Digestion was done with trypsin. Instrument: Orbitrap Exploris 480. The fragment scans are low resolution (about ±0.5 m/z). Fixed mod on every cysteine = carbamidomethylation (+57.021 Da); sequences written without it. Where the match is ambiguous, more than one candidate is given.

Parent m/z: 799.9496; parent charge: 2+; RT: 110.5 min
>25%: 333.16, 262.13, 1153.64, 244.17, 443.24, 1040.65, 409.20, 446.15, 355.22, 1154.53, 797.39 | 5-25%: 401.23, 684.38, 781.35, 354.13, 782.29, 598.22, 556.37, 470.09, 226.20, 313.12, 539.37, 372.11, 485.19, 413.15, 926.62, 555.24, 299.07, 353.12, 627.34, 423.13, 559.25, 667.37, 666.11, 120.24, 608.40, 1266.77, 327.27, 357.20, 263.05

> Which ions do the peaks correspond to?
244.17: y2+ +PK
372.11: y3+ +Q
443.24: y4+ +A
556.37: y5+ +I
684.38: y6+ +Q
797.39: y7+ +L
926.62: y8+ +E
1040.65: y9+ +N
1153.64: y10+ +L
1266.77: y11+ +I
262.13: b2+ +FN
333.16: b3+ +A
446.15: b4+ +I
559.25: b5+ +L
226.20: y2-H2O+
354.13: y3-H2O+
355.22: y3-NH3+
539.37: y5-NH3+
667.37: y6-NH3+
1154.53: y10+ M+1

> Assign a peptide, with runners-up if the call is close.
FNAILNELQIAQPK
Posterior probability: 0.99